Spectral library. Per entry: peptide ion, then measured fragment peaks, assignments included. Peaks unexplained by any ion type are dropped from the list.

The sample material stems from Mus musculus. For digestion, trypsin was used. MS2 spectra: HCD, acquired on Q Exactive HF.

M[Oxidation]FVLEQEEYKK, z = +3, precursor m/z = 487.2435
mz 120.08 intensity 28 = immonium F;
mz 129.10 intensity 71 = y1-H2O;
mz 130.09 intensity 22 = y1-NH3;
mz 136.08 intensity 100 = immonium Y;
mz 147.11 intensity 32 = y1;
mz 267.12 intensity 26 = a2;
mz 295.11 intensity 14 = b2;
mz 330.18 intensity 15 = b3-CH4SO;
mz 394.17 intensity 18 = b3;
mz 403.70 intensity 9 = y6-H2O^2+;
mz 438.27 intensity 19 = y3;
mz 443.26 intensity 16 = b4-CH4SO;
mz 468.23 intensity 11 = y7-H2O^2+;
mz 533.77 intensity 16 = y8^2+;
mz 567.31 intensity 13 = y4;
mz 572.31 intensity 14 = b5-CH4SO;
mz 696.35 intensity 14 = y5;
mz 824.41 intensity 10 = y6;
mz 953.45 intensity 11 = y7
Reliability: 99%

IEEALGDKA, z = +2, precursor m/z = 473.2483
mz 201.12 intensity 22 = y2-NH3;
mz 215.14 intensity 100 = a2;
mz 218.15 intensity 18 = y2;
mz 243.13 intensity 61 = b2;
mz 301.15 intensity 12 = int. GDK;
mz 390.20 intensity 38 = y4;
mz 503.28 intensity 25 = y5;
mz 574.32 intensity 20 = y6;
mz 685.35 intensity 12 = y7-H2O;
mz 703.36 intensity 42 = y7;
mz 814.40 intensity 11 = y8-H2O;
mz 832.40 intensity 41 = y8
Reliability: 99%

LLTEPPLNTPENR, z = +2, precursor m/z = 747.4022
mz 175.12 intensity 33 = y1;
mz 199.18 intensity 27 = a2;
mz 227.17 intensity 26 = b2;
mz 289.16 intensity 8 = y2;
mz 310.21 intensity 12 = b3-H2O;
mz 328.22 intensity 11 = b3;
mz 470.75 intensity 8 = y8^2+;
mz 515.26 intensity 10 = y4;
mz 519.27 intensity 100 = y9^2+;
mz 730.34 intensity 18 = y6;
mz 940.49 intensity 15 = y8;
mz 1037.54 intensity 47 = y9
Reliability: 99%